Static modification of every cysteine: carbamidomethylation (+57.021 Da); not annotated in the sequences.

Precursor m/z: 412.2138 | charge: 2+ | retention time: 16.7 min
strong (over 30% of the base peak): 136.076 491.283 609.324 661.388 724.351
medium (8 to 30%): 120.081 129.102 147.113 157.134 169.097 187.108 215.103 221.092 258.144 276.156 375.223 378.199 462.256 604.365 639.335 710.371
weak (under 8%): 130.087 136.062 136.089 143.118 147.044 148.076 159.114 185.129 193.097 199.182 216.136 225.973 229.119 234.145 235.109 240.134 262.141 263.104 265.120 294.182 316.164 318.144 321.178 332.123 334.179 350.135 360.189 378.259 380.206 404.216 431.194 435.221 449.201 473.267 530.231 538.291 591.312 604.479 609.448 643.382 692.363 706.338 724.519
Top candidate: VDFSVEK (99%)
Elemental formula: C37H58N8O13; Theoretical neutral mass: 822.4123 Da; Share of listed intensity explained: 43%; Backbone bonds with an ion: 6 of 6; Residues whose order the peaks leave open: none
Peak labels:
- y1, 147.113
- y2, 276.156
- y3, 375.223
- y4, 462.256
- y5, 609.324
- y6, 724.351
- b2, 215.103
- b4, 449.201
- y1-H2O, 129.102
- y1-NH3, 130.087
- y2-H2O, 258.144
- y5-H2O, 591.312
- y6-H2O, 706.338
- b4-H2O, 431.194
- a2, 187.108
- a3, 334.179
- int(DFS-H2O), 332.123
- int(DFS), 350.135
- immonium F, 120.081
Probably mixed in: YGILGSSK, 2+, precursor 412.73. Ions: b2 221.092, y2 234.145, y3 321.178, y4 378.199, y5 491.283, y6 604.365, y7 661.388

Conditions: The specimen is from Scophthalmus maximus. Sample details: material: liver lipid droplets; time: 48 hours post-injection; treatment: PBS injection (control). Peptides were generated by digestion with trypsin. Mass spectrometer: Q Exactive HF. Fragmentation method: HCD.